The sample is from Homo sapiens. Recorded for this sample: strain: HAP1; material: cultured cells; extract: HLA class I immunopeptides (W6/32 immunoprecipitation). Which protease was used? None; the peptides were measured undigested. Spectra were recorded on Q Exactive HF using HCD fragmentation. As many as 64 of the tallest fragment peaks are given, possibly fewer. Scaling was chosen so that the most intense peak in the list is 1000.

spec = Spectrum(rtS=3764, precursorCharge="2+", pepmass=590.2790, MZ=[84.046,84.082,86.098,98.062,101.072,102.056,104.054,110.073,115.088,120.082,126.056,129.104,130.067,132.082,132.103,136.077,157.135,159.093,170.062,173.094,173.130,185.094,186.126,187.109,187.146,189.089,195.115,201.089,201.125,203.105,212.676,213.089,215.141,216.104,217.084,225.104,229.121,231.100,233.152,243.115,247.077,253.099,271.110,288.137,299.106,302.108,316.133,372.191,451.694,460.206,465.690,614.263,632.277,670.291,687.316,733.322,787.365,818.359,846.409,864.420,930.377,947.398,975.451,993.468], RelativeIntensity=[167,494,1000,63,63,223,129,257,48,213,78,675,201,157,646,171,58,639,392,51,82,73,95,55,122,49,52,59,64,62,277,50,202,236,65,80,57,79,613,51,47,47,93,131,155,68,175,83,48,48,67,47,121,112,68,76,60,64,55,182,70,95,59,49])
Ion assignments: 84.046: immonium E-H2O, 84.082: immonium K-NH3, 86.098: immonium L/I, 102.056: immonium E, 104.054: immonium M, 132.103: y1, 159.093: immonium W, 186.126: internal-GK, 203.105: internal-ET-CO, 213.089: internal-ET-H2O, 215.141: y2-H2O, 231.100: internal-ET, 233.152: y2, 247.077: internal-DM, 288.137: a2, 316.133: b2, 372.191: internal-GKAD, 465.690: b8-NH3++, 670.291: b6-NH3, 687.316: b6, 818.359: b7, 846.409: y8-H2O, 864.420: y8, 930.377: b8-NH3, 947.398: b8, 975.451: y9-H2O, 993.468: y9
Suggested sequence: WEGKADMETL 0.99
Mods: none
Precursor error: +13.3 ppm
Bond coverage: 6 of 9
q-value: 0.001
Protein match: Threonine--tRNA ligase 1, cytoplasmic (TARS1, P26639)
Protein positions: 285-294
Order not fixed by the main ion series: G3-D6